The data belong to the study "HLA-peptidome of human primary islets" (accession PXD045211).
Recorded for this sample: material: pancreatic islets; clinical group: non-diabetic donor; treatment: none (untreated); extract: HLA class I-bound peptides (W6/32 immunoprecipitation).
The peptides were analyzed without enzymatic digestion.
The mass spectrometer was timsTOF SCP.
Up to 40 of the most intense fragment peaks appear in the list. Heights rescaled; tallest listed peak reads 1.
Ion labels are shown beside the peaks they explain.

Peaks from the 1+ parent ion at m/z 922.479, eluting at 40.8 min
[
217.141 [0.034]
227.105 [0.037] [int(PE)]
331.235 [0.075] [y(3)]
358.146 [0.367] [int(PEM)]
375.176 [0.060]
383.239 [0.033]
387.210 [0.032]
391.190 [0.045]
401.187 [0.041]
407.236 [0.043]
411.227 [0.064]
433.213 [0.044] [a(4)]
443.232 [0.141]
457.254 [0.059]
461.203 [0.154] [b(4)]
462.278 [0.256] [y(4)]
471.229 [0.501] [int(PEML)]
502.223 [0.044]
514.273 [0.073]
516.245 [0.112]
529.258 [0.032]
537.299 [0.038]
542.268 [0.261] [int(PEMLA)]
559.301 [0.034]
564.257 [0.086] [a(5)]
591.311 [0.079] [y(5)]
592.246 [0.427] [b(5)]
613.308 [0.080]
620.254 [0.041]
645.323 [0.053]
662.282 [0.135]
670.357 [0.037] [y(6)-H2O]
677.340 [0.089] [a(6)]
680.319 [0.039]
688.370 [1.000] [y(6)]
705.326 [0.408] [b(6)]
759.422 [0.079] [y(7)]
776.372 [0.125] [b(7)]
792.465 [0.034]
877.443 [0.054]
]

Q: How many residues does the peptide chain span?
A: Residue count: 8.

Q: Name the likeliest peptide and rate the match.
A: YAPEMLAK
Probability: 0.99

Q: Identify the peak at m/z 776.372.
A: The ion observed at m/z 776.372 is b(7). It represents the first 7 residues (YAPEMLA), charge 1+.

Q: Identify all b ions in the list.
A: b4, b5, b6 and b7.

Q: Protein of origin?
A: Exportin-5 (XPO5, Q9HAV4), residues 787 to 794.

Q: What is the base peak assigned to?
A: That's y(6) at m/z 688.370, in other words the last 6 residues (PEMLAK), charge 1+.